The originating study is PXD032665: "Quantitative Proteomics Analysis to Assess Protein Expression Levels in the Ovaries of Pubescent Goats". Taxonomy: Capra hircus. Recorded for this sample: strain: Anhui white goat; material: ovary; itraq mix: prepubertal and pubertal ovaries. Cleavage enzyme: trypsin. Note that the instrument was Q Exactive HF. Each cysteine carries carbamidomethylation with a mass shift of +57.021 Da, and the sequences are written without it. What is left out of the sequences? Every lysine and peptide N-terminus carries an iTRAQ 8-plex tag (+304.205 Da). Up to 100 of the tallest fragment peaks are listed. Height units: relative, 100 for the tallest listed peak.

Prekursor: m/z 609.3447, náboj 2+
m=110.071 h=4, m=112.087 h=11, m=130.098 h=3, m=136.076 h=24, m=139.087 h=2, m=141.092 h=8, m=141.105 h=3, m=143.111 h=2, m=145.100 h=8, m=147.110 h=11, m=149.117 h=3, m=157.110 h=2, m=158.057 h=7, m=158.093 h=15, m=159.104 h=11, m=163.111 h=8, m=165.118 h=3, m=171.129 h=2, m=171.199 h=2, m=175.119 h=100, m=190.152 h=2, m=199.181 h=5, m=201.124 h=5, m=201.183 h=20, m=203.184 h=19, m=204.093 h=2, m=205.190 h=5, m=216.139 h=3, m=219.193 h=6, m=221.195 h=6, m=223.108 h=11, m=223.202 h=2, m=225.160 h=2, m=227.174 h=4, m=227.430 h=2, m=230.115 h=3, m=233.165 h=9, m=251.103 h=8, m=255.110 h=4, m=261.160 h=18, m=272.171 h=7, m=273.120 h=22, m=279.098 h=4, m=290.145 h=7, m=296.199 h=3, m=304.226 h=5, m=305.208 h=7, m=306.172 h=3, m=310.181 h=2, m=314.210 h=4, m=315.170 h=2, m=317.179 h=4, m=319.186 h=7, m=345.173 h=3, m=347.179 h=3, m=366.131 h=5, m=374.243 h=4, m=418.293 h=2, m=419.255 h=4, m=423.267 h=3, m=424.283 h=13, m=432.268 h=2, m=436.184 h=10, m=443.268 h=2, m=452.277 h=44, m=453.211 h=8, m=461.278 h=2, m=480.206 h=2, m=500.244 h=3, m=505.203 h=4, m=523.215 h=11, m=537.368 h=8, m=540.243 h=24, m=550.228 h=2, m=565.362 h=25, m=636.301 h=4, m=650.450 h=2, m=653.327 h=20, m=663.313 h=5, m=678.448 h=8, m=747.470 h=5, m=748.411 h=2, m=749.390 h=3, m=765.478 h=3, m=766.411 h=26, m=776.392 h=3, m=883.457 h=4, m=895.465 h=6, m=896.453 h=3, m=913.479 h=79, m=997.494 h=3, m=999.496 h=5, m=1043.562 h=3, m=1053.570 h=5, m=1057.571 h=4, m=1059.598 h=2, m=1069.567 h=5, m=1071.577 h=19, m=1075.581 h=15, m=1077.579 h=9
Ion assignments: y1 +R = 175.12, y2 +D = 290.15, y3 +Y = 453.21, y4 +S = 540.24, y5 +I = 653.33, y6 +L = 766.41, b1 +F = 452.28, b2 +L = 565.36, b3 +I = 678.45, b4 +S = 765.48, b6 +YD = 1043.56, y1-17 = 158.09, y2-17 = 273.12, y3-17 = 436.18, y4-17 = 523.22, y5-17 = 636.30, y6-18 = 748.41, y6-17 = 749.39, b4-18 = 747.47, a1 = 424.28, a2 = 537.37, a3 = 650.45, int. LI-28 = 199.18, int. IS = 201.12, int. SY-28 = 223.11, int. LI = 227.17, int. SY = 251.10, int. YD = 279.10, int. LIS = 314.21, int. SYD = 366.13, imm. R-17 = 112.09, imm. Y = 136.08
Plausible peptides: {"FLISYDR": "confident, 99%"}
Molecular formula: C50[13C]7H88N13[15N]O15; Backbone bonds with an ion: 6 of 6; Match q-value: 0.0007